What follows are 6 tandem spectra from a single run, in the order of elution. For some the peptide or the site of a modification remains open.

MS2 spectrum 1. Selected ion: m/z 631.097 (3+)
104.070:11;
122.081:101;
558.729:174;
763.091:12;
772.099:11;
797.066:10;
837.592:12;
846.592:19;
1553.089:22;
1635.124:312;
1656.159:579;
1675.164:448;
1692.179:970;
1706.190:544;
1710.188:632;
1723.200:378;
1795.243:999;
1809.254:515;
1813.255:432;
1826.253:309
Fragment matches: no ion series assigned
Leading candidate: unknown

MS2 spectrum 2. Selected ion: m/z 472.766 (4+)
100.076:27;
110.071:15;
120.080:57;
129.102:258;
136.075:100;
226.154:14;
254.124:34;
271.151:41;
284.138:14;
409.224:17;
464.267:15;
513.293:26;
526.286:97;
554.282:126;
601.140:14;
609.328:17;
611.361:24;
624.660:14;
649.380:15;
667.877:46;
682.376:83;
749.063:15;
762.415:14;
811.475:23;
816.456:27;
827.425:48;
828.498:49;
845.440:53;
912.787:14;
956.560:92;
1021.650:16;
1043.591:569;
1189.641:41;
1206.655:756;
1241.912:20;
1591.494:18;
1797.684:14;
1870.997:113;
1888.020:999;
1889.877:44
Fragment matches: 828.498 -> y(7) | 956.560 -> y(8) | 1043.591 -> y(9) | 1206.655 -> y(10) | 667.877 -> y(11) 2+ | 271.151 -> b(2) | 554.282 -> b(4) | 682.376 -> b(5) | 845.440 -> b(6) | 611.361 -> y(5)-NH3 | 811.475 -> y(7)-NH3 | 513.293 -> y(9)-H2O 2+ | 254.124 -> b(2)-NH3 | 827.425 -> b(6)-H2O | 526.286 -> a(4) | 1888.020 -> precursor | 284.138 -> internal PW | 136.075 -> imm(Y)
Leading candidate: NRPWKYSQSISLRRP (90%)
Theoretical neutral mass: 1887.0227 Da; Protein's organism: Bos taurus

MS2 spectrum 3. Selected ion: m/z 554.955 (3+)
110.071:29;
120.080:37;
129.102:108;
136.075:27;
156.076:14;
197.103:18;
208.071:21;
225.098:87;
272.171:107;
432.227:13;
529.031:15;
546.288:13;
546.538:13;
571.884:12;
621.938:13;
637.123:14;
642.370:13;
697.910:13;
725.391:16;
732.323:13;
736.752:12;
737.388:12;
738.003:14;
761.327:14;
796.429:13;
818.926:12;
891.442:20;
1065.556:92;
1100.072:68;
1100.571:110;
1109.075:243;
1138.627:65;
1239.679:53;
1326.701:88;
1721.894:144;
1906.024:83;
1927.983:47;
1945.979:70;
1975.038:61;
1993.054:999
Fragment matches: no ion series assigned
Leading candidate: no reliable match

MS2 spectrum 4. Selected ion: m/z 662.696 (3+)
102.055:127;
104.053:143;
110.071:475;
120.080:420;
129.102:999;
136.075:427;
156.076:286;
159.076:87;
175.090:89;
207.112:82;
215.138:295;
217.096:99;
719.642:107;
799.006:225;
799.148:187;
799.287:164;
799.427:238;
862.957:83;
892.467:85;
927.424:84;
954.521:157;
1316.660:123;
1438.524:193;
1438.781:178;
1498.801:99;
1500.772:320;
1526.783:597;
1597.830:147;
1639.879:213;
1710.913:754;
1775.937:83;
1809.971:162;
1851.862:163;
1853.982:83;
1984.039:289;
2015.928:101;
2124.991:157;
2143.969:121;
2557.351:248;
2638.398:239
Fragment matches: 1775.937 -> y(16) | 954.521 -> b(8) | 1526.783 -> b(13) | 1639.879 -> b(14) | 1710.913 -> b(15) | 1809.971 -> b(16) | 102.055 -> y(1)-H2O | 159.076 -> y(2)-H2O | 1498.801 -> a(13) | 110.071 -> imm(H)
Leading candidate: LPHLEHLNLAHNHLAVGT (55%)

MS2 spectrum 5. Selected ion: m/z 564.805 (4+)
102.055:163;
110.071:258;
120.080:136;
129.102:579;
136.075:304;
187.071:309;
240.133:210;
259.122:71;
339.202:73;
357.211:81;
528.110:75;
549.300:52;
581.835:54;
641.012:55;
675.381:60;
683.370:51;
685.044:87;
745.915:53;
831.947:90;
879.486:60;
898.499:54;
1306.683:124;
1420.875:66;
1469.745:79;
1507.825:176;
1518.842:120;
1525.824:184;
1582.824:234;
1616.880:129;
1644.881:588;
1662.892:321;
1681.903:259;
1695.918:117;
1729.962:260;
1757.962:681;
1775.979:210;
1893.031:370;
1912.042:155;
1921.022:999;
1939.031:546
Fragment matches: 357.211 -> b(3) | 1525.824 -> b(14) | 1662.892 -> b(15) | 831.947 -> b(15) 2+ | 1775.979 -> b(16) | 1939.031 -> b(17) | 187.071 -> y(2)-H2O | 240.133 -> b(2)-H2O | 339.202 -> b(3)-H2O | 1507.825 -> b(14)-H2O | 1644.881 -> b(15)-H2O | 1757.962 -> b(16)-H2O | 879.486 -> b(16)-H2O 2+ | 1921.022 -> b(17)-H2O | 102.055 -> a(1) | 110.071 -> imm(H) | 136.075 -> imm(Y)
Leading candidate: EKVLAAVYKALSDHHIYLEG (80%)

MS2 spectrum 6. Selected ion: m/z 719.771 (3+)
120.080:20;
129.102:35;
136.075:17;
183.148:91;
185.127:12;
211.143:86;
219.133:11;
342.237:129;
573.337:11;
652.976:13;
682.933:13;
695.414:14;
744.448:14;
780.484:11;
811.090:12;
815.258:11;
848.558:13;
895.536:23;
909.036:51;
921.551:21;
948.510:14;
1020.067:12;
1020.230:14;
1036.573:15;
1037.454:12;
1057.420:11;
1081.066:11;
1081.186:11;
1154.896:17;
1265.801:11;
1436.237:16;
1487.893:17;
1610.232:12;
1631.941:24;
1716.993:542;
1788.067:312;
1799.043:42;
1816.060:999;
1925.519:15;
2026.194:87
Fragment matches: 342.237 -> y(3) | 185.127 -> b(2) | 1716.993 -> b(17) | 1816.060 -> b(18) | 2026.194 -> b(20) | 1799.043 -> b(18)-NH3 | 1788.067 -> a(18) | 183.148 -> internal PL-CO | 211.143 -> internal PL
Leading candidate: IAGSPLKIDLRPVLGEGVPIL (90%)
Theoretical neutral mass: 2156.2933 Da; Protein's organism: Bos taurus

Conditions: In terms of species, the sample is from Bos taurus. Prep note: protease digestion skipped.